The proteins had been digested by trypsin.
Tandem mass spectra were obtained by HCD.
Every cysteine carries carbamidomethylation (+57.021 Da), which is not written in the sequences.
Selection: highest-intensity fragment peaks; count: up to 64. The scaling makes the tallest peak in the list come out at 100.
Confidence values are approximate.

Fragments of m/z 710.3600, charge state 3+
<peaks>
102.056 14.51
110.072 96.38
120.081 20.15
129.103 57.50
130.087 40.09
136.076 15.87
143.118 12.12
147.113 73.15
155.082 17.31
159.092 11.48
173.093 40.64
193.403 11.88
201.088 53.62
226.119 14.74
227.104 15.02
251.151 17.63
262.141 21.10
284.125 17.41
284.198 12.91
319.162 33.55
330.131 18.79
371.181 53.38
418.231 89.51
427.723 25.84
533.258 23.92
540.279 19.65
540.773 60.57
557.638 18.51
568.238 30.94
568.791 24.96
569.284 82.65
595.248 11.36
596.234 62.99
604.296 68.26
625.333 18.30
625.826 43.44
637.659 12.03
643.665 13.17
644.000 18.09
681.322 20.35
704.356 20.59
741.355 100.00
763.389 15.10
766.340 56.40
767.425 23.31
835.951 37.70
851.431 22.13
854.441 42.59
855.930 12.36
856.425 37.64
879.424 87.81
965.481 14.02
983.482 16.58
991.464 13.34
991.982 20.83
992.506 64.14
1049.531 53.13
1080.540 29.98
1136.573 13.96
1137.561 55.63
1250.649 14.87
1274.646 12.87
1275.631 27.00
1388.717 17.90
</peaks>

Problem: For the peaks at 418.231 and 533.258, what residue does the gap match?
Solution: The gap comes to 115.027. The residue that fits is aspartate (D), residue mass 115.027.

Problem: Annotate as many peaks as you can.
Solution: 147.11 [y_1 +K], 262.14 [y_2 +D], 319.16 [y_3 +G], 418.23 [y_4 +V], 533.26 [y_5 +D], 604.30 [y_6 +A], 741.36 [y_7 +H], 371.18 [y_7 2+], 854.44 [y_8 +L], 427.72 [y_8 2+], 983.48 [y_9 +Q(+0.98)], 1080.54 [y_10 +P], 540.77 [y_10 2+], 1137.56 [y_11 +G], 569.28 [y_11 2+], 1250.65 [y_12 +L], 625.83 [y_12 2+], 767.43 [y_15 2+ +LGI], 835.95 [y_16 2+ +H], 643.67 [y_18 3+ +EE], 201.09 [b_2 +AE], 330.13 [b_3 +E], 596.23 [b_5 +EH], 766.34 [b_7 +LG], 879.42 [b_8 +I], 992.51 [b_9 +L], 1049.53 [b_10 +G], 1275.63 [b_12 +PQ(+0.98)], 1388.72 [b_13 +L], 763.39 [b_14 2+ +H], 856.43 [b_16 2+ +AD], 991.98 [b_19 2+ +VGD], 129.10 [y_1-H2O], 130.09 [y_1-NH3], 965.48 [y_9-H2O], 173.09 [a_2], 568.24 [a_5], 851.43 [a_8], 704.36 [precursor-H2O 3+], 155.08 [int. GP], 227.10 [int. PQ(+0.98)], 251.15 [int. HL], 284.13 [int. GPQ(+0.98)], 284.20 [int. LGI], 102.06 [imm(E)], 110.07 [imm(H)], 644.00 [y_18 3+ iso1]

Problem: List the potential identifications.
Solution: AEEEHLGILGPQ(+0.98)LHADVGDK [confident]